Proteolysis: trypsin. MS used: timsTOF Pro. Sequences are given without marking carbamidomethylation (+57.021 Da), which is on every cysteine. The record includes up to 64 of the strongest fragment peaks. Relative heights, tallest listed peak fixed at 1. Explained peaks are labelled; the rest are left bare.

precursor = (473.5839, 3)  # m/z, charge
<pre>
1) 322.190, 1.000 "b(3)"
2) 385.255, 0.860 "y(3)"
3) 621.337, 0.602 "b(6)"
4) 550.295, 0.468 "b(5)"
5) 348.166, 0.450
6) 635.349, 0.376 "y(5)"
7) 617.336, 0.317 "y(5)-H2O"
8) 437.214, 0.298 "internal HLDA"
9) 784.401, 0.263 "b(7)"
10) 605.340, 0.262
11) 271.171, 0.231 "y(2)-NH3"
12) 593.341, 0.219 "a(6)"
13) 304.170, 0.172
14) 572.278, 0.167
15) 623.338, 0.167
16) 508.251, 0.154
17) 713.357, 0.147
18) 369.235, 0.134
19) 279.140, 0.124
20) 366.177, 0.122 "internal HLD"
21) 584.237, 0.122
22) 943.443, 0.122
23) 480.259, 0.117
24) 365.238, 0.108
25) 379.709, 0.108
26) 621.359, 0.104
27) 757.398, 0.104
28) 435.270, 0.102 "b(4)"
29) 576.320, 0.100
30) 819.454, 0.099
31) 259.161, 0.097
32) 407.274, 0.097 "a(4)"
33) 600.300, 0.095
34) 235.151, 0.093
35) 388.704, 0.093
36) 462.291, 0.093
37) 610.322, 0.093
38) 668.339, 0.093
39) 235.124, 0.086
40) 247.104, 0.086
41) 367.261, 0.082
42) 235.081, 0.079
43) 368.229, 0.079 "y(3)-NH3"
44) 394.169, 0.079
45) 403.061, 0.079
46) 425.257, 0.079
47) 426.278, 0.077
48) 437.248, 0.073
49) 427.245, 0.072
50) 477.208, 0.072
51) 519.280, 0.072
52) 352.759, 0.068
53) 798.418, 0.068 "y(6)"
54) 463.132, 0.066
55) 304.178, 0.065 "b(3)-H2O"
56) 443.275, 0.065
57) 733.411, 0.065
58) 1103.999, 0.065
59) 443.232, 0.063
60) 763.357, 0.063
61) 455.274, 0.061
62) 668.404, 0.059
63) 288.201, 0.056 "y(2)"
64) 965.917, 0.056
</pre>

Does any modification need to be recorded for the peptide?
No reportable modification.

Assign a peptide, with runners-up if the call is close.
1) AIHLDAYYSPLR [very strong]

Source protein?
Vitellogenin (LOC100136426, A0A1S3P927, Salmo salar), residues 630 to 641 (not unique: other genes encoding it, 1).

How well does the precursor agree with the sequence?
The m/z should be 473.5857 in theory, so the error is -3.9 ppm.